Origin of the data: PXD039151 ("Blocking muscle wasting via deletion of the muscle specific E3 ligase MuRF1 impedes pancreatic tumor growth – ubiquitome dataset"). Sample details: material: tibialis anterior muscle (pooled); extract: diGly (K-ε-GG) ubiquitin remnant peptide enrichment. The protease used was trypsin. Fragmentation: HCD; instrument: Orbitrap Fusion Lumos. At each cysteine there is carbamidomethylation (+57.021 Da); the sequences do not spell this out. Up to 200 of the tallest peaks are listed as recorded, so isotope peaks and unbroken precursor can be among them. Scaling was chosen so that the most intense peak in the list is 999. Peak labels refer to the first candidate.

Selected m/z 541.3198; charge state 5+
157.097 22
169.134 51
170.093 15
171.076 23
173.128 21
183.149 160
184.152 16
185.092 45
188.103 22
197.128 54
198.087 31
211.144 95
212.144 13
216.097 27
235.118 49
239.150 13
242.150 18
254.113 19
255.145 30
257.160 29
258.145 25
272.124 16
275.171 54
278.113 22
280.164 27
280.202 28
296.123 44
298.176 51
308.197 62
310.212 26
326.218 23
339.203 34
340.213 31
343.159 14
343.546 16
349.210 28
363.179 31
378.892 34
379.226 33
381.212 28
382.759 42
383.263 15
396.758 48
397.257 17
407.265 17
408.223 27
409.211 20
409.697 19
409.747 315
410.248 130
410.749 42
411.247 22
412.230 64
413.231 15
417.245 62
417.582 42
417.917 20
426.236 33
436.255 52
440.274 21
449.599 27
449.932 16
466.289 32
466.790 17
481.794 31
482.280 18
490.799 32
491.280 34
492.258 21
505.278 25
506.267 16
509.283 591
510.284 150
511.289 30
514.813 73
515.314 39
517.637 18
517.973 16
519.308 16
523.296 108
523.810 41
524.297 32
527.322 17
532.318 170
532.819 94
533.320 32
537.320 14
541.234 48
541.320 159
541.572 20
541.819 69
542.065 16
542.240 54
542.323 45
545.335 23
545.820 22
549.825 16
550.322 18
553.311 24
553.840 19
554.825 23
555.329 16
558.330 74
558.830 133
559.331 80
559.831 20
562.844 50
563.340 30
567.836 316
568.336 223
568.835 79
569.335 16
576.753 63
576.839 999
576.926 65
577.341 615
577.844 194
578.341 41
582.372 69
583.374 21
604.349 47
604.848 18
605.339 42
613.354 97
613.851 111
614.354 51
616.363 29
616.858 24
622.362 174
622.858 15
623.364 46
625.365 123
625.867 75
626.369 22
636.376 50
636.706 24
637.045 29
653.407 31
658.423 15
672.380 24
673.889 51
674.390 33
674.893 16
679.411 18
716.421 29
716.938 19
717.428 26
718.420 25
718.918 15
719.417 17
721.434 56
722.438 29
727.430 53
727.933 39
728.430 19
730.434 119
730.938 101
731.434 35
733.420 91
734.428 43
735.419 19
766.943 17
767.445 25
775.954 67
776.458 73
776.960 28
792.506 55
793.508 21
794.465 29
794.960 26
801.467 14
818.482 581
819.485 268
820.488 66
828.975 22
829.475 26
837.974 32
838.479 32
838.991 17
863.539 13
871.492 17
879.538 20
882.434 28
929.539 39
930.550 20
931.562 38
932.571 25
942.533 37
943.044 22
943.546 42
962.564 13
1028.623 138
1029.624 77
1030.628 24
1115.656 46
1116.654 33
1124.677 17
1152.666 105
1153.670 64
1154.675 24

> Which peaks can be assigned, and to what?
mz,ion
275.17,y2
412.23,y3
509.28,y4
255.15,y4^2
622.36,y5
721.43,y6
818.48,y7
409.75,y7^2
931.56,y8
466.29,y8^2
1028.62,y9
514.81,y9^2
343.55,y9^3
1115.66,y10
558.33,y10^2
727.43,y13^2
775.95,y14^2
517.64,y14^3
582.37,b5
340.21,b6^2
792.51,b7
396.76,b7^2
879.54,b8
440.27,b8^2
490.80,b9^2
1152.67,b11
576.84,b11^2
625.37,b12^2
417.25,b12^3
673.89,b13^2
449.60,b13^3
730.43,b14^2
794.47,b15^2
837.97,b16^2
257.16,y2-H2O
258.15,y2-NH3
492.26,y4-NH3
605.34,y5-NH3
801.47,y7-NH3
549.83,y10-NH3^2
613.35,y11-H2O^2
613.85,y11-NH3^2
718.42,y13-H2O^2
766.94,y14-H2O^2
767.45,y14-NH3^2
962.56,b9-H2O
481.79,b9-H2O^2
482.28,b9-NH3^2
532.32,b10-H2O^2
567.84,b11-H2O^2
616.36,b12-H2O^2
828.98,b16-H2O^2
829.48,b16-NH3^2
1124.68,a11
541.32,precursor^5
157.10,internal SP-CO
169.13,internal PV-CO
183.15,internal PI-CO
185.09,internal SP
188.10,internal QS-CO
197.13,internal PV
198.09,internal QS-H2O
211.14,internal PI
216.10,internal QS
235.12,internal PH
242.15,internal IQ
280.16,internal PIS-H2O
298.18,internal PIS
308.20,internal PIP
310.21,internal LPV
339.20,internal PIQ
363.18,internal PHQ
407.27,internal PLPV
426.24,internal PIQS
436.26,internal PPIQ
672.38,internal PVIPHQ
184.15,internal PI-CO 13C
397.26,b7^2 13C
410.25,y7^2 13C
410.75,y7^2 13C2
411.25,y7^2 13C3
413.23,y3 13C
417.58,b12^3 13C
417.92,b12^3 13C2
449.93,b13^3 13C
466.79,y8^2 13C
510.28,y4 13C
511.29,y4 13C2
515.31,y9^2 13C
517.97,y14^3 13C
532.82,b10-H2O^2 13C
533.32,b10-H2O^2 13C2
550.32,y10-NH3^2 13C
568.34,b11-H2O^2 13C
568.84,b11-H2O^2 13C2
569.34,b11-H2O^2 13C3
577.34,b11^2 13C
577.84,b11^2 13C2
578.34,b11^2 13C3
583.37,b5 13C
614.35,y11-NH3^2 13C
623.36,y5 13C
625.87,b12^2 13C
626.37,b12^2 13C2
674.39,b13^2 13C
674.89,b13^2 13C2
718.92,y13-H2O^2 13C
719.42,y13-H2O^2 13C2
722.44,y6 13C
727.93,y13^2 13C
728.43,y13^2 13C2
730.94,b14^2 13C
731.43,b14^2 13C2
776.46,y14^2 13C
776.96,y14^2 13C2
793.51,b7 13C
794.96,b15^2 13C
819.49,y7 13C
820.49,y7 13C2
838.48,b16^2 13C
932.57,y8 13C
1029.62,y9 13C
1030.63,y9 13C2
1116.65,y10 13C
1153.67,b11 13C
1154.68,b11 13C2

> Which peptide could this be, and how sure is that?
{"SKRPIPISTTAPPIQSPLPVIPHQK": "confident"}

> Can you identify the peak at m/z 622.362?
Peak at m/z 622.362, assigned y5: the last 5 residues (IPHQK), charge 1+.